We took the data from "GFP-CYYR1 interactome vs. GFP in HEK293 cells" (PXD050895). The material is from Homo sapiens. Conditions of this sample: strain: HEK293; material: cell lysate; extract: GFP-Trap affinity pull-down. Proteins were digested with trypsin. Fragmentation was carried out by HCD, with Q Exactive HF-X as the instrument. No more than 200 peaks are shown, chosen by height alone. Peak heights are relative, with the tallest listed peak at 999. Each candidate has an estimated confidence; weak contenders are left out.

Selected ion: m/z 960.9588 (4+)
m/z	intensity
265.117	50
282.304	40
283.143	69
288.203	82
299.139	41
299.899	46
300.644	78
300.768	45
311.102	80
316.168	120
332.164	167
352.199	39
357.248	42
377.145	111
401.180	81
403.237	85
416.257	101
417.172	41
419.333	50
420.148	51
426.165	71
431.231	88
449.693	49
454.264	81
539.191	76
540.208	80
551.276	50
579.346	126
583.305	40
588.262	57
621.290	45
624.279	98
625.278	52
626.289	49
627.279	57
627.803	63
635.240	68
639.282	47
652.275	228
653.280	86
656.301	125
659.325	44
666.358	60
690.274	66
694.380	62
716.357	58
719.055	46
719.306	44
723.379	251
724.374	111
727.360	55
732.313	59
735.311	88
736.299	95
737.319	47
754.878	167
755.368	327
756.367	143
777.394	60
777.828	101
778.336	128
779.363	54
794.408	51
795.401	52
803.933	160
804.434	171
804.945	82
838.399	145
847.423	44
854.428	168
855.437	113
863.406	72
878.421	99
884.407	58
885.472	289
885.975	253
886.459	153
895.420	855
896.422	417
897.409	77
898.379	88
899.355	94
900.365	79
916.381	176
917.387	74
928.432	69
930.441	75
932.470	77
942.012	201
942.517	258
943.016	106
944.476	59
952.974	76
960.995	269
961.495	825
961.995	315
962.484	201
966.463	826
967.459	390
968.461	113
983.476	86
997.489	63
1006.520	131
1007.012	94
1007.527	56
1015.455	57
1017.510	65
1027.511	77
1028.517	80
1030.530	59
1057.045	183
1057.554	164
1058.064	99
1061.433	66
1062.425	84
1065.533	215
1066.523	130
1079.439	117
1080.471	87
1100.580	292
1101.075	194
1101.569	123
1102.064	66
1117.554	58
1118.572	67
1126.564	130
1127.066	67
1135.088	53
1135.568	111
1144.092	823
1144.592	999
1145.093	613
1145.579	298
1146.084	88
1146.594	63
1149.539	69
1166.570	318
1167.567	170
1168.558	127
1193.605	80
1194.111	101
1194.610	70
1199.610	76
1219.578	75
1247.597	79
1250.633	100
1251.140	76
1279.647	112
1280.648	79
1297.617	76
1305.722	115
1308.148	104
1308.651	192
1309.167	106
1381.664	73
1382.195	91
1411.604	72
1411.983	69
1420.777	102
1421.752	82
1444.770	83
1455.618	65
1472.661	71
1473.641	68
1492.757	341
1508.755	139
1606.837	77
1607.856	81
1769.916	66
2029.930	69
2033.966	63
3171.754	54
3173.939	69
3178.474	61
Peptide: YM[+15.9949]NNITYYFDNVSSTELYSVDQELLKDYIKR
How sure: 0.99
Alternatives: -
Chemical formula: C173H258N40O57S | Monoisotopic mass: 3839.8240 Da | Precursor mass error: -4.7 ppm | Protein's organism: Homo sapiens | Neutral mass: 3839.806 Da | Stretches of unproven order: Y1-M2, T6-Y7, S19-V20, Q22-K26, Y28-R31
Marked peaks: 311.102 b2, 403.237 y6-NH3++, 539.191 b4, 579.346 y4, 635.240 b5-NH3, 652.275 b5, 653.280 b5 isotope, 694.380 y5, 735.311 b6-H2O, 736.299 b6-NH3, 803.933 y13++, 804.434 y13++ isotope, 885.472 y14++, 885.975 y14++ isotope, 898.379 b7-H2O, 899.355 b7-NH3, 900.365 b7-NH3 isotope, 916.381 b7, 917.387 b7 isotope, 942.012 y15++, 942.517 y15++ isotope, 943.016 y15++ 2nd isotope, 1006.520 y16++, 1057.045 y17++, 1057.554 y17++ isotope, 1058.064 y17++ 2nd isotope, 1061.433 b8-H2O, 1062.425 b8-NH3, 1079.439 b8, 1100.580 y18++, 1101.075 y18++ isotope, 1101.569 y18++ 2nd isotope, 1102.064 y18++ 3rd isotope, 1135.088 y19-H2O++, 1135.568 y19-NH3++, 1144.092 y19++, 1144.592 y19++ isotope, 1145.093 y19++ 2nd isotope, 1193.605 y20++, 1194.111 y20++ isotope, 1194.610 y20++ 2nd isotope, 1250.633 y21++, 1251.140 y21++ isotope, 1305.722 y10, 1308.148 y22++, 1308.651 y22++ isotope, 1381.664 y23++, 1420.777 y11, 1606.837 y13, 1769.916 y14